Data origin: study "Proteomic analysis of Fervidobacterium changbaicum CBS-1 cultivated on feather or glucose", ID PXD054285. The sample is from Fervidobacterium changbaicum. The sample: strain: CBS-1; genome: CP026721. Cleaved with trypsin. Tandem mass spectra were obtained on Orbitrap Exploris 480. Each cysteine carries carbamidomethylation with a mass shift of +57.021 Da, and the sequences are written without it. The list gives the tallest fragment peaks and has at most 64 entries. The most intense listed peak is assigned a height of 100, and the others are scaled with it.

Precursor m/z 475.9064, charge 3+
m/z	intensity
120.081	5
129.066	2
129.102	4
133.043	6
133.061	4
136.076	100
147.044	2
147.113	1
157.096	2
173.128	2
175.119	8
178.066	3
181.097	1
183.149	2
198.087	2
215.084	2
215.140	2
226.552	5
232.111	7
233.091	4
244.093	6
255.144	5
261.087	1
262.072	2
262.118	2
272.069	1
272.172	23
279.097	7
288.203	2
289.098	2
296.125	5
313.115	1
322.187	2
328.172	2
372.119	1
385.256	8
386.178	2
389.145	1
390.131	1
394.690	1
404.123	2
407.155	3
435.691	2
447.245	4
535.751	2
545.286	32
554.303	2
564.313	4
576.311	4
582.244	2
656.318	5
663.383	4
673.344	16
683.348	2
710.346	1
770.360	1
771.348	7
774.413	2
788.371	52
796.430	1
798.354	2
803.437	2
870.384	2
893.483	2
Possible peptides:
  EIISLCKYEDR | probable, 95%
Elemental formula: C61H100N16O21S
Monoisotopic mass: 1424.6970 Da
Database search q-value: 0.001
Taxon: Fervidobacterium changbaicum
Neutral mass: 1424.697 Da
Order taken from the database: E1-I3, S4-L5, Y8-D10
Annotation: [(133.043, "C(cam) immonium"), (136.076, "Y immonium"), (175.119, "y1"), (215.140, "a2"), (435.691, "y6 2+"), (535.751, "y8 2+"), (582.244, "y4"), (710.346, "y5"), (870.384, "y6")]